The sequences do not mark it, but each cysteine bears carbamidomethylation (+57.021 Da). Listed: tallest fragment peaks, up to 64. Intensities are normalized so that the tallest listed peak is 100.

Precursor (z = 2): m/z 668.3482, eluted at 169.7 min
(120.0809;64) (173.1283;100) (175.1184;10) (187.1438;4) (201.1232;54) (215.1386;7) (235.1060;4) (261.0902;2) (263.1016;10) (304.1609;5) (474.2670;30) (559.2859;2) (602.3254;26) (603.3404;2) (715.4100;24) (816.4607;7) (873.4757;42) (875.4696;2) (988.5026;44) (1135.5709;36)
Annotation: y1+ = 175.1184; y2+ = 304.1609; y4+ = 474.2670; y5+ = 602.3254; y6+ = 715.4100; y7+ = 816.4607; y8+ = 873.4757; y9+ = 988.5026; y10+ = 1135.5709; b2+ = 201.1232; y10-H2O++ = 559.2859; a2+ = 173.1283; int TL-CO = 187.1438; int TL = 215.1386; int FD-CO = 235.1060; int FD = 263.1016; Imm-F = 120.0809
Assignment: SLFDGTLQGIER (confident)
PTMs: none; Monoisotopic mass: 1334.6830 Da; Precursor mass error: -0.9 ppm; From protein: Carbamoyl phosphate synthase small chain (carA, Q88DU5); Taxon: Pseudomonas putida; Precursor neutral mass: 1334.682 Da

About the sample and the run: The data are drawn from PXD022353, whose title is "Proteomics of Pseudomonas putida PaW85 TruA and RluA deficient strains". Sample species: Pseudomonas putida KT2440. Experimental condition: strain: PaW85 (KT2440 isogenic); material: whole cells; genotype: truA deletion; medium: M9 glucose + casamino acids; time: mid-log phase. Protein digestion was performed with trypsin. The mass spectrometer was LTQ Orbitrap XL.